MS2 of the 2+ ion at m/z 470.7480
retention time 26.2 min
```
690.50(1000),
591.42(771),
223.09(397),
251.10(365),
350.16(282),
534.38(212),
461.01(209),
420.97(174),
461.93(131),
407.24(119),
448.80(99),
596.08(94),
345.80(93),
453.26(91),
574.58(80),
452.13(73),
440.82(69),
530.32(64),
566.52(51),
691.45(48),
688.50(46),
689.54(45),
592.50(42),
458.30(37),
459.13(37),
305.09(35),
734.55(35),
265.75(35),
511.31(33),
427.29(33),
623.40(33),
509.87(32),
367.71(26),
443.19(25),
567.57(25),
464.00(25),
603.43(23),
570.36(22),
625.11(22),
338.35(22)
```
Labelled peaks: y2 +YR = 338.35, y4 +PV = 534.38, y5 +G = 591.42, y6 +V = 690.50, y6²⁺ = 345.80, y7²⁺ +Y = 427.29, b2 +SY = 251.10, b3 +V = 350.16, b4 +G = 407.24, b6 +PV = 603.43, a2 = 223.09, y5 isotope = 592.50, y6 isotope = 691.45
Sequence: SYVGPVYR (prob. 0.99)
Molecular formula: C44H65N11O12
Calculated monoisotopic mass: 939.4814 Da
Mass error: +0.0 ppm
Matched intensity: 67%
Residues the ladder does not order: P5-V6, Y7-R8

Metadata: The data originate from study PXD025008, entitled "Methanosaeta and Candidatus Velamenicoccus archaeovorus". Experimental condition: run type: fraction series; organism: Methanosaeta and Candidatus Velamenicoccus archaeovorus (enrichment culture); material: cells; medium: methanogenic medium with limonene as carbon source; fraction: gel slice 10. Protease for the digest: trypsin. Fragmentation by CID; spectra measured on LTQ Orbitrap Velos. Low-resolution MS/MS; allow 0.5 m/z on fragment masses.